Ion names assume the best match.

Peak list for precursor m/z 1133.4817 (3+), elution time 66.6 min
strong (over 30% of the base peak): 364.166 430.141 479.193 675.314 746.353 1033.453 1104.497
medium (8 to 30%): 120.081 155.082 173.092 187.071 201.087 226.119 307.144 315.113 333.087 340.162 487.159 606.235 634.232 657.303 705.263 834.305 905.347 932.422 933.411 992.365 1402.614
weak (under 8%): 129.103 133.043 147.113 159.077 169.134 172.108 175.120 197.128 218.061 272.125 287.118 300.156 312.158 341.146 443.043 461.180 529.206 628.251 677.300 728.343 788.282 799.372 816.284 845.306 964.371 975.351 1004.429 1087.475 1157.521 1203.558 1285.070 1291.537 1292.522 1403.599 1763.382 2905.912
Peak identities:
120.081  immonium F
129.103  y1-H2O
133.043  immonium C(cam)
147.113  y1
155.082  int. PG
159.077  a2
169.134  int. PV-CO
173.092  int. AT
187.071  b2
197.128  int. PV
201.087  int. AE
218.061  int. C[Carbamidomethyl]G
226.119  int. PGA
272.125  int. AEA
300.156  b3
307.144  y2
312.158  int. PVN[Deamidated]
315.113  int. PGC[Carbamidomethyl]
333.087  int. GC[Carbamidomethyl]D
340.162  int. PGAN
364.166  y3
430.141  int. PGC[Carbamidomethyl]D
461.180  y4-H2O
479.193  y4
487.159  int. PGC[Carbamidomethyl]DG
529.206  int. PVN[Deamidated]GC[Carbamidomethyl]
634.232  int. PGC[Carbamidomethyl]DGF
675.314  y6
746.353  y7
932.422  y9
1033.453  y10
1087.475  y11-NH3
1104.497  y11
1203.558  y12
1291.537  b13
Candidate: DALPGANC[Carbamidomethyl]GAC[Carbamidomethyl]GFPGC[Carbamidomethyl]DGFAEAVATGEAPVN[Deamidated]GC[Carbamidomethyl]K
Reliability: 90%
Molecular formula: C140H212N40O51S4 | Calculated mass: 3397.4108 Da | Backbone bonds with an ion: 13 of 33 | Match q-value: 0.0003 | Source protein: Ion-translocating oxidoreductase complex subunit B (rnfB, A0AAE6IX08) | Location: 42-75 | Measured neutral mass: 3397.423 Da

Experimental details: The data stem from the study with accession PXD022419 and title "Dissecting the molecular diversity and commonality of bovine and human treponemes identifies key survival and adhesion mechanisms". The sample: material: cell pellet. Digest: trypsin. Measured on Q Exactive.